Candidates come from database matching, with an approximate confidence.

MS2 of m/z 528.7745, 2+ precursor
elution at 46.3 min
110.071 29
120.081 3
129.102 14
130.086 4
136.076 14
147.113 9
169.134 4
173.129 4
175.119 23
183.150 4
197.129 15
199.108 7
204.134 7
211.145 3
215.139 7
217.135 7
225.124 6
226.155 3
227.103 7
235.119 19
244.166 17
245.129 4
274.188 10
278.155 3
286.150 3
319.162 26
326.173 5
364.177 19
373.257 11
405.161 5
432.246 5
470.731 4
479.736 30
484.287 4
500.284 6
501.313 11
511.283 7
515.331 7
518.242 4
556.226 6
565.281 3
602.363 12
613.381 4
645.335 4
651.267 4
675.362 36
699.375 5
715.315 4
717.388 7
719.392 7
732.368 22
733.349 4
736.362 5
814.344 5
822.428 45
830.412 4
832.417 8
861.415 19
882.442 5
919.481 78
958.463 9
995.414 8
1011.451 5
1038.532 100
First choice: HPFC[Carbamidomethyl]IVQR (99%)
Formula: C47H73N15O11S
Calculated mass: 1055.5335 Da
Backbone bonds with an ion: 5 of 7
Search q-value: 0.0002
From protein: Uncharacterized protein (g.15511, A0A1B6GPT9)
Stretches of unproven order: I5-Q7
Explained peaks: y1 (175.119), y4 (515.331), y5 (675.362), y6 (822.428), y7 (919.481), b2 (235.119), y2-17 (286.150), b3-18 (364.177), b6-18 (736.362), internal PFC[Carbamidomethyl] (405.161), internal PFC[Carbamidomethyl]I (518.242), immonium H (110.071), immonium F (120.081)
Further peaks fit a co-eluting peptide: VPESWSQPK, 2+, precursor 529.27. Ions: y1 (147.113), b2 (197.129), y2 (244.166), b3 (326.173), y5 (645.335), y6 (732.368), y7 (861.415), y8 (958.463)

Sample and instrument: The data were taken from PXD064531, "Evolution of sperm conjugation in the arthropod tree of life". Experimental condition: organism: Cuerna striata; material: spermatostyles (pooled from several males); extract: SDS-PAGE gel slice, in-gel tryptic digest; fraction: gel slice 3. Proteins were cut into peptides with trypsin. Measured on Orbitrap Fusion Lumos.